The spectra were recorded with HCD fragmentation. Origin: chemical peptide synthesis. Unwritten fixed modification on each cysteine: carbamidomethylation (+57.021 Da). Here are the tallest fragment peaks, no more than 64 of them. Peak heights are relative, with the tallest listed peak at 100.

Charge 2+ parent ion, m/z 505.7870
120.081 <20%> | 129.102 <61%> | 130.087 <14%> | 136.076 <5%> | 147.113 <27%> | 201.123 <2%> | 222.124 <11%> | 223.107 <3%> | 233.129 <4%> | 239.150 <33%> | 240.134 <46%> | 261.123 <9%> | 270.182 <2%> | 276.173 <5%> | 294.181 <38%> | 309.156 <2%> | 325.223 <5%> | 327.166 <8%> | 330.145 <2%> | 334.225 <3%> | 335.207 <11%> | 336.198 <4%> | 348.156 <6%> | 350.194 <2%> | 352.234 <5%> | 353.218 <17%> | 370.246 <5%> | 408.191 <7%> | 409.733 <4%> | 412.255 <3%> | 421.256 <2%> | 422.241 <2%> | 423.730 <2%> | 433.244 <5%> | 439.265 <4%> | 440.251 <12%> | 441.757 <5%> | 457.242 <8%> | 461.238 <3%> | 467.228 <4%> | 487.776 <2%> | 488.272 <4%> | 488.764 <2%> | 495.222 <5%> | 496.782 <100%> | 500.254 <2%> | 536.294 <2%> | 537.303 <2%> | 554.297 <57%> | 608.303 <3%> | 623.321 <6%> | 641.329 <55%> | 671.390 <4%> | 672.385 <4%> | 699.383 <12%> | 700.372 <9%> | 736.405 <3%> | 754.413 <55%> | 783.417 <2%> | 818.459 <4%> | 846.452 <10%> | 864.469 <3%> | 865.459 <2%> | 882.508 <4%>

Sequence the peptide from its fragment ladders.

The uncharged mass of the precursor at m/z 505.7870 (2+) is 1009.559 Da.

y series, read from the C-terminus, starting from water plus a proton (19.018):
y1 147.113: +128.095 = K
y2 294.181: +147.068 = F
y3 457.242: +163.061 = Y
y4 554.297: +97.055 = P
y5 641.329: +87.032 = S
y6 754.413: +113.084 = L/I
y7 882.508: +128.095 = K
Spacing between the final y ion and MH+: 128.06 = Q

b ions: N-terminus first, starting mass one proton (1.007):
b ion 370.246: +369.239 = unidentified residues
b ion 864.469: +494.223 = unidentified residues
(MH+ - H2O) less the final b ion: 128.09 = K

The peptide QKISPYFK is the match, with a theoretical mass of 1009.560 Da. The mass differences alone cannot distinguish L from I.

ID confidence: firm
Fragment annotation: 147.113 (y1), 294.181 (y2), 457.242 (y3), 554.297 (y4), 641.329 (y5), 754.413 (y6), 882.508 (y7), 441.757 (y7++), 370.246 (b3), 864.469 (b7), 129.102 (y1-H2O), 130.087 (y1-NH3), 276.173 (y2-H2O), 623.321 (y5-H2O), 736.405 (y6-H2O), 433.244 (y7-NH3++), 239.150 (b2-H2O), 240.134 (b2-NH3), 352.234 (b3-H2O), 353.218 (b3-NH3), 439.265 (b4-H2O), 440.251 (b4-NH3), 537.303 (b5-NH3), 699.383 (b6-H2O), 700.372 (b6-NH3), 350.194 (b6-H2O++), 846.452 (b7-H2O), 423.730 (b7-H2O++), 496.782 (precursor-H2O++), 201.123 (int. IS), 233.129 (int. PY-CO), 261.123 (int. PY), 330.145 (int. SPY-H2O), 348.156 (int. SPY), 408.191 (int. PYF), 461.238 (int. ISPY), 495.222 (int. SPYF), 120.081 (immonium F), 136.076 (immonium Y)